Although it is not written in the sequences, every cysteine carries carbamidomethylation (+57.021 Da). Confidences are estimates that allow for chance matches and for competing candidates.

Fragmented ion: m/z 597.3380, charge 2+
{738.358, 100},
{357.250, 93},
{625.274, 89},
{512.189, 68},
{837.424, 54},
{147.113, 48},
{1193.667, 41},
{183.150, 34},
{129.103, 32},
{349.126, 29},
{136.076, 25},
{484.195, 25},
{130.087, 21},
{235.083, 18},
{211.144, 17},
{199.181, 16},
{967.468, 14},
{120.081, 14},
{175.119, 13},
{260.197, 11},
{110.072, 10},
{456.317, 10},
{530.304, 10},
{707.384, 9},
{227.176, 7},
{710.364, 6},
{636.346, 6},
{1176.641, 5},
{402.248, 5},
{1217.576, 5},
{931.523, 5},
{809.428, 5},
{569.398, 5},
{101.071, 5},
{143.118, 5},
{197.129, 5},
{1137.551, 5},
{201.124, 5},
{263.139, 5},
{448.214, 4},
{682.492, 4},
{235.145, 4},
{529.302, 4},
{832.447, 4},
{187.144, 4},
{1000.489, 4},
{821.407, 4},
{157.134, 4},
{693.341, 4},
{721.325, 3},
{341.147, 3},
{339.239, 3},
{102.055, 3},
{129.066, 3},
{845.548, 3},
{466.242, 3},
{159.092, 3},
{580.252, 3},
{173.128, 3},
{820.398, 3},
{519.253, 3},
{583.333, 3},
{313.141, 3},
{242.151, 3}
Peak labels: 147.11 = y1 +K; 260.20 = y2 +I; 357.25 = y3 +P; 456.32 = y4 +V; 569.40 = y5 +L; 682.49 = y6 +I; 845.55 = y7 +Y; 235.08 = b2 +HN[Ammonia-loss]; 349.13 = b3 +N; 512.19 = b4 +Y; 625.27 = b5 +I; 313.14 = b5^2; 738.36 = b6 +L; 837.42 = b7 +V; 129.10 = y1-H2O; 130.09 = y1-NH3; 339.24 = y3-H2O; 721.33 = b6-NH3; 820.40 = b7-NH3; 484.20 = a4; 710.36 = a6; 809.43 = a7; 1193.67 = precursor; 183.15 = internal PI-CO; 197.13 = internal VP; 199.18 = internal IL-CO; 211.14 = internal PI; 227.18 = internal IL; 110.07 = Imm-H; 136.08 = Imm-Y
Interpretation: HN[Ammonia-loss]NYILVPIK
Estimated confidence: 0.50
Alternatives: HNN[Ammonia-loss]YILVPIK, probability 0.20; another sequence or form, probability 0.30
The doubt is over which residue is modified.
Measured neutral mass: 1192.661 Da

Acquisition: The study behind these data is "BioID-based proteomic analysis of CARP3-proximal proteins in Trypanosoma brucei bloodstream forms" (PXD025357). The origin of the sample is Trypanosoma brucei. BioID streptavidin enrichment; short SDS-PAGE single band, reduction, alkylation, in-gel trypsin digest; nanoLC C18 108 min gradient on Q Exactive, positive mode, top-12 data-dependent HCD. Conditions of this sample: material: cells; time: bloodstream form. Cleaved with trypsin. MS/MS acquired on Q Exactive. Fragments with a clear isotope pattern were recalculated as singly charged ions.